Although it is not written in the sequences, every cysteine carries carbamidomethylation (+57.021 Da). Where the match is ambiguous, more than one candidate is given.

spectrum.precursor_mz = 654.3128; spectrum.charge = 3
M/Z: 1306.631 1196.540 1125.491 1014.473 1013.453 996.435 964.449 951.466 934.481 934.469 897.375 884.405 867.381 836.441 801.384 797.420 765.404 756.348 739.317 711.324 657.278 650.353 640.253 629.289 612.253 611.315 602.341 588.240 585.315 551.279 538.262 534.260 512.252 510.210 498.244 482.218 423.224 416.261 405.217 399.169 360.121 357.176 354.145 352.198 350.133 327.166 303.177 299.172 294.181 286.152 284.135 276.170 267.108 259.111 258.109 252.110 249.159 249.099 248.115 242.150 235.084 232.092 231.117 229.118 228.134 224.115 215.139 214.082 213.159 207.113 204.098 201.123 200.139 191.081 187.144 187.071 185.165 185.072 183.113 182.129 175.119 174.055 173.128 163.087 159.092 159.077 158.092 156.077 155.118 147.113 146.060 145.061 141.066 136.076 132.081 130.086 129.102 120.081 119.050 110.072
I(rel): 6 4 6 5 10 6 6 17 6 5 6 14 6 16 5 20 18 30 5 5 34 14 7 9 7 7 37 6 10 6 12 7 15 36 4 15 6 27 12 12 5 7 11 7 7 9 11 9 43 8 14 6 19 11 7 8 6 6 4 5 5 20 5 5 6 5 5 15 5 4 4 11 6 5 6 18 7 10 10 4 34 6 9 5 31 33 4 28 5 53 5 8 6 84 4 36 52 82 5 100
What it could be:
1. DATLHPM(+15.99)DIDAYWLQR (prob. 99%)
Modified residues: oxidation on M7
Calculated monoisotopic mass: 1959.9149 Da
Intensity explained: 34%
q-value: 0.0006
Ion assignments:
y1: 175.119
y2: 303.177
y3: 416.261
y4: 602.341
y5: 765.404
y6: 836.441
y7: 951.466
b2: 187.071
b5: 538.262
b8: 897.375
b10: 1125.491
y1-NH3: 158.092
y2-NH3: 286.152
y4-NH3: 585.315
a2: 159.077
internal-DAY: 350.133
internal-TLH: 352.198
internal-PM(+15.99)D: 360.121
immonium H: 110.072
immonium Y: 136.076
immonium W: 159.092

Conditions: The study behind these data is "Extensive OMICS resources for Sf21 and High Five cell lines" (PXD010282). Species listed for the study: Spodoptera frugiperda and Trichoplusia ni. The sample: strain: Sf21; material: cells; extract: tryptic peptides, high pH reversed-phase prefractionated; method: MaxQuant Andromeda peak list, HCD FTMS. The proteins were cleaved with trypsin. Fragment peaks have been charge-reduced to 1+ wherever their charge could be determined.